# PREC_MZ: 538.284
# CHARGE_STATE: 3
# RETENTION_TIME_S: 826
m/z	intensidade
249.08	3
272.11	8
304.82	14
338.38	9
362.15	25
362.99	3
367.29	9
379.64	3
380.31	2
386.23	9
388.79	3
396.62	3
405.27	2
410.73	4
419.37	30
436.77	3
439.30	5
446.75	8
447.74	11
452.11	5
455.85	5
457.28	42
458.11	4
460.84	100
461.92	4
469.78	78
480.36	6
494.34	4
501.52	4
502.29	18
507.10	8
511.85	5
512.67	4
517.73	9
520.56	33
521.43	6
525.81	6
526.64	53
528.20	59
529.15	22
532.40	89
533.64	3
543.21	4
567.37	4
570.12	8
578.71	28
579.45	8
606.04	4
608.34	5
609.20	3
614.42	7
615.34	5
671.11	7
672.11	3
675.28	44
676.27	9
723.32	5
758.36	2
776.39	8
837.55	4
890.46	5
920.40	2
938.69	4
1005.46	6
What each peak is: y2+ 272.11, y3+ 386.23, y4+ 457.28, y5+ 528.20, y6+ 675.28, y6++ 338.38, y7+ 776.39, y7++ 388.79, y8+ 890.46, y9+ 1005.46, y10++ 567.37, b1+ 367.29, b2+ 480.36, b3+ 608.34, b3++ 304.82, b4+ 723.32, b4++ 362.15, b5+ 837.55, b5++ 419.37, b6++ 469.78, b8++ 578.71, b9++ 614.42, y7-H2O+ 758.36, b6-H2O++ 460.84, b8-H2O++ or b8-NH3++ 570.12, precursor-H2O+++ 532.40, y4+ isotope 458.11, y5+ isotope 529.15, b3+ isotope 609.20, y6+ isotope 676.27
Top candidate: [+229.1629]-HLQDNTFAANPR, probability 99%
Mods: a TMT 6/10/11-plex tag on the N-terminus
Elemental formula: C67[13C]4H110N21[15N]O21
Theoretical neutral mass: 1611.8320 Da
Share of listed intensity explained: 72%
Precursor neutral mass: 1611.830 Da
Residues whose order the peaks leave open: P11-R12

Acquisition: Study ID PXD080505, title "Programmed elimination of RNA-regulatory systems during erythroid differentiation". Species listed for the study: Homo sapiens and Mus musculus. Recorded for this sample: material: sorted blood reticulocytes; method: TMT multiplexed, SPS-MS3 with FAIMS; fraction: BPRP fraction 01. Digestion enzyme: trypsin. Precursor fragmentation: CID. Fragment masses are of low resolution, good to about 0.5 m/z.